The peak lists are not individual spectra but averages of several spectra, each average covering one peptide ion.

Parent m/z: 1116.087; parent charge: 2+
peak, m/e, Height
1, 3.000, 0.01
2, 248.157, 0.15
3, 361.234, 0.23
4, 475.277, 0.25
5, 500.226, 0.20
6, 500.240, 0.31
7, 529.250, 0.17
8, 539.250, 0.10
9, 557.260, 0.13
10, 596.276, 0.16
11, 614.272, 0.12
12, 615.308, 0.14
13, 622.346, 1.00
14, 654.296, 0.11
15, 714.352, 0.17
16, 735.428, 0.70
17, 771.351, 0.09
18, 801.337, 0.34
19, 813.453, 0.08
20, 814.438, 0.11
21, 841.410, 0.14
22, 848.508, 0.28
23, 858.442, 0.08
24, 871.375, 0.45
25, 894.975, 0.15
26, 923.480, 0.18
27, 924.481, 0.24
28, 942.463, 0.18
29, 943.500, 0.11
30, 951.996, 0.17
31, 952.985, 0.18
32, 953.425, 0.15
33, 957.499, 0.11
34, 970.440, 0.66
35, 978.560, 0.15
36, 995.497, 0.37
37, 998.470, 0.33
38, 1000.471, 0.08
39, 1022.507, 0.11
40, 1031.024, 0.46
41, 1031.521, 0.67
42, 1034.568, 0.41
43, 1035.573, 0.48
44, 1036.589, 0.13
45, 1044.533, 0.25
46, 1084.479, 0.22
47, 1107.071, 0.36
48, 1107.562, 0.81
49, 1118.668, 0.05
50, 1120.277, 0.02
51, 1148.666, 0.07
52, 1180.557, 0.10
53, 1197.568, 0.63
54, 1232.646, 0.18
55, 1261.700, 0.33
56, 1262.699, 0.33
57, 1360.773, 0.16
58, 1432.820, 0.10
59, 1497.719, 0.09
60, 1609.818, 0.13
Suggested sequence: AVASGGGGGGEAVNLGELIFNLTK, very strong, 99%
Modified residues: none; Share of listed intensity explained: 73%; Cleavages seen: 18 of 23
Labelled peaks: y2 (248.16); y3 (361.23); y4 (475.28); b7 (500.24); b8-H2O (539.25); b8 (557.26); b9-H2O (596.28); b9 (614.27); y5 (622.35); y6 (735.43); y7 (848.51); b12 (871.38); y18++ (894.98); y19++ (923.48); y20++ (952.00); b13 (970.44); y21++ (995.50); y22-NH3++ (1022.51); y22++ (1031.02); y22++ isotope (1031.52); y9 (1034.57); y9 isotope (1035.57); y9 2nd isotope (1036.59); b14 (1084.48); precursor-H2O++ (1107.07); precursor-NH3++ (1107.56); b15-NH3 (1180.56); b15 (1197.57); y11 (1261.70); y11 isotope (1262.70); y12 (1360.77); b19 (1609.82)

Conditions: organism=Zea mays. Precursors were fragmented using CID.